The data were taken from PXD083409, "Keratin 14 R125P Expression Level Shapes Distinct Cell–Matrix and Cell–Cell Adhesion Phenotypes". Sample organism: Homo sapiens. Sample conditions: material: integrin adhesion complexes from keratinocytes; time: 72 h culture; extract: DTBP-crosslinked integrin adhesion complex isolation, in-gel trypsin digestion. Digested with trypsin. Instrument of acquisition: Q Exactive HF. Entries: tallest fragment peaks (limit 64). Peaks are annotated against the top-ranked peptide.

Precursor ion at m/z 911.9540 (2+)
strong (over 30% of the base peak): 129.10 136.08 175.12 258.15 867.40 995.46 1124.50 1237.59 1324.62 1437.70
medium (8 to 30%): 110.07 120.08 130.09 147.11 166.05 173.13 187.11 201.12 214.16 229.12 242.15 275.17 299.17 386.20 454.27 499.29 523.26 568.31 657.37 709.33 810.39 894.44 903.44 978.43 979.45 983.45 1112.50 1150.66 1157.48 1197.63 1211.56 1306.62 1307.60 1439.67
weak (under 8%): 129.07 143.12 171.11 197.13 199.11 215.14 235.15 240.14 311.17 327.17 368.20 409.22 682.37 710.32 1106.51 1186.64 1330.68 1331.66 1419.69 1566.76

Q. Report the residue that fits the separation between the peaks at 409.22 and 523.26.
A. The gap equals 114.04 and corresponds to asparagine (N), which has a residue mass of 114.04.

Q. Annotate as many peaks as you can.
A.
1324.62,y12
1124.50,y10
867.40,y8
995.46,y9
1237.59,y11
1437.70,y13
175.12,y1
258.15,b3
242.15,int LQ
386.20,b4
978.43,y9-NH3
120.08,imm(F)
903.44,precursor-NH3^2+
709.33,y6
214.16,int LQ-CO
201.12,int LS
1307.60,y12-NH3
523.26,y4
299.17,int GLQ
173.13,int LS-CO
499.29,b5
568.31,b6-H2O
240.14,b3-H2O
368.20,b4-H2O
171.11,int GL
1419.69,y13-H2O
409.22,y3
682.37,b7-NH3
143.12,int GL-CO

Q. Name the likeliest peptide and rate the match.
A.
#1 SGLQLSLEQGTGENSFR [99%]

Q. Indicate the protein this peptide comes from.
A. Nuclear autoantigen Sp-100 (SP100, P23497), residues 166 to 182.

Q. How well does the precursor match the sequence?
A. Error in ppm: +4.2 (calculated m/z 911.9501).

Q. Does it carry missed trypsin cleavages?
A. Zero.

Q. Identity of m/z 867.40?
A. m/z 867.40 is assigned as y8, that is, the last 8 residues (GTGENSFR), charge 1+.